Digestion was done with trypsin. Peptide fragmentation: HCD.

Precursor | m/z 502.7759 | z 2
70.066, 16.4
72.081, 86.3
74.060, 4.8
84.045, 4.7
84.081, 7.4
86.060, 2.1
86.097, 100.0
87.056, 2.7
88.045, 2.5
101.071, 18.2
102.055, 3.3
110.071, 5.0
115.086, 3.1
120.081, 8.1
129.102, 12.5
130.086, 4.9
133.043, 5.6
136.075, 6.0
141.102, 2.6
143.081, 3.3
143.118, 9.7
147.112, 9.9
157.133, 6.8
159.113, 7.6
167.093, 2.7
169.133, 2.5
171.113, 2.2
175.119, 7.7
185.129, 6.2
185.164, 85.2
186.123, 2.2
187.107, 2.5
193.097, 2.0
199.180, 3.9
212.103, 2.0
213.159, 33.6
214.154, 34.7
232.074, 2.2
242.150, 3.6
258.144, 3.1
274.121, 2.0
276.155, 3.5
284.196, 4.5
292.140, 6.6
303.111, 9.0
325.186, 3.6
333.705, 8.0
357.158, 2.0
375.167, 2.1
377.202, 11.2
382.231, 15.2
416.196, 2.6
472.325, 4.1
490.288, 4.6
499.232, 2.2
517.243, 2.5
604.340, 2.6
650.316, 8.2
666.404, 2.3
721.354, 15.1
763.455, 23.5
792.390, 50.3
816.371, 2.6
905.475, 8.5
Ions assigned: 147.112 = y1, 276.155 = y2, 377.202 = y3, 490.288 = y4, 650.316 = y5, 721.354 = y6, 792.390 = y7, 905.475 = y8, 213.159 = b2, 284.196 = b3, 129.102 = y1-H2O, 130.086 = y1-NH3, 258.144 = y2-H2O, 185.164 = a2, 115.086 = int AA-CO, 143.081 = int AA, 157.133 = int LA-CO, 185.129 = int LA, 232.074 = int AC[+57.0215], 274.121 = int C[+57.0215]L, 303.111 = int AAC[+57.0215], 357.158 = int C[+57.0215]LT-H2O, 375.167 = int C[+57.0215]LT, 416.196 = int LAAC[+57.0215], 72.081 = imm V, 74.060 = imm T, 84.045 = imm E-H2O, 84.081 = imm K-NH3, 86.097 = imm L/I, 102.055 = imm E, 133.043 = imm C(cam)
Proposed peptide: VLAAC[+57.0215]LTEK
Certainty: confident, 99%
Other candidates: n/a
Formula: C43H77N11O14S
Theoretical neutral mass: 1003.5372 Da
Share of listed intensity explained: 70%
Backbone bonds with an ion: 8 of 8
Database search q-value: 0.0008